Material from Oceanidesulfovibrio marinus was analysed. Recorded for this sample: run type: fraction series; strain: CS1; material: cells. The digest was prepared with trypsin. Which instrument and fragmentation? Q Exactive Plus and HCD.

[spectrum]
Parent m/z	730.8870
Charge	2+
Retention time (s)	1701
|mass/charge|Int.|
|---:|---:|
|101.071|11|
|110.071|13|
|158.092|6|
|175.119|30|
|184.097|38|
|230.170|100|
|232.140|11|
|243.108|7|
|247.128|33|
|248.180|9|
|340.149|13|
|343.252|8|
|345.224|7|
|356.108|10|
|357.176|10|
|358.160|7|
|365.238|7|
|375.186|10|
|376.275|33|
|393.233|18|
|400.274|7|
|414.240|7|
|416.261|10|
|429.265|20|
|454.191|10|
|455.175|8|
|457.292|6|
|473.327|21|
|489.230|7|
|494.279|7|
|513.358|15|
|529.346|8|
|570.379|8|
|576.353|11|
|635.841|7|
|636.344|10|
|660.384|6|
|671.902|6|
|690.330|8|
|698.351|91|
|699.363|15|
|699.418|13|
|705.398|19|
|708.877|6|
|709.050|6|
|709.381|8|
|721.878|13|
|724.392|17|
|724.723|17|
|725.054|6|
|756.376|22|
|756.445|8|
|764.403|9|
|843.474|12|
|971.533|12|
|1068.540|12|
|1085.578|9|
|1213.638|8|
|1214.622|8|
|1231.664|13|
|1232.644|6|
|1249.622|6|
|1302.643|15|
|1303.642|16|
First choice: (+229.16)-YTFDEAEK(+229.16), almost certain, 99%
Molecular formula: C61[13C]8H103N11[15N]2O21 | Calculated monoisotopic mass: 1459.7601 Da | Error: -0.4 ppm | Explained intensity: 26% | Backbone bonds with an ion: 5 of 7 | Organism: Oceanidesulfovibrio marinus
Peak identities: 230.170: tag ion, 365.238: a1+, 376.275: y1+, 393.233: b1+, 494.279: b2+, 576.353: y3+, 705.398: y4+, 721.878: p-H2O++, 756.376: b4+, 1068.540: y7+